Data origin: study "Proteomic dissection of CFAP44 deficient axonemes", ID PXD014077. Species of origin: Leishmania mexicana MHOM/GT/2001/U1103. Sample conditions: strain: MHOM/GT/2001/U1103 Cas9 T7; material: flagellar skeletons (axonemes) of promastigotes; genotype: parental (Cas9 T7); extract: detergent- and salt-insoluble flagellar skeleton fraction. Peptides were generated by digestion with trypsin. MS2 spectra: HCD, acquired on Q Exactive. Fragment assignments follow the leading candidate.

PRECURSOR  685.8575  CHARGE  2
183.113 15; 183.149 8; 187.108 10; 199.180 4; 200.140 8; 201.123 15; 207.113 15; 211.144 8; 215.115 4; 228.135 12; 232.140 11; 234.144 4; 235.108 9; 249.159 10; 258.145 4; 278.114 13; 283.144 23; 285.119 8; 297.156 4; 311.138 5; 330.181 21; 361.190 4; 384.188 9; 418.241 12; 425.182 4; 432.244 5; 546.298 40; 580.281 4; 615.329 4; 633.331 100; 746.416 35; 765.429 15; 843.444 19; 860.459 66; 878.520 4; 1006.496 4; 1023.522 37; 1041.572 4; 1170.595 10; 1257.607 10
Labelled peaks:
ion	m/z
b2-H2O	183.113
int. SV	187.108
int. NL-CO	200.140
b2	201.123
int. SF-CO	207.113
y2-NH3	215.115
int. NL	228.135
y2	232.140
int. SF	235.108
int. LSG	258.145
int. YN	278.114
int. FY-CO	283.144
int. FY	311.138
b3-H2O	330.181
y4	418.241
int. FYN	425.182
y6	546.298
y7	633.331
y8	746.416
y9	860.459
y10-NH3	1006.496
y10	1023.522
y11	1170.595
Proposed peptides: {"LSFYNLSGASVGR": 0.99}
Chemical formula: C61H95N17O19 | Calculated monoisotopic mass: 1369.6990 Da | Precursor mass error: +1.0 ppm | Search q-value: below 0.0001 | Source protein: Intraflagellar transport protein 122 homolog (LMXM_36_1000, E9ASM0) | Precursor neutral mass: 1369.700 Da | Order not fixed by the main ion series: L1-S2, G8-A9, S10-V11, G12-R13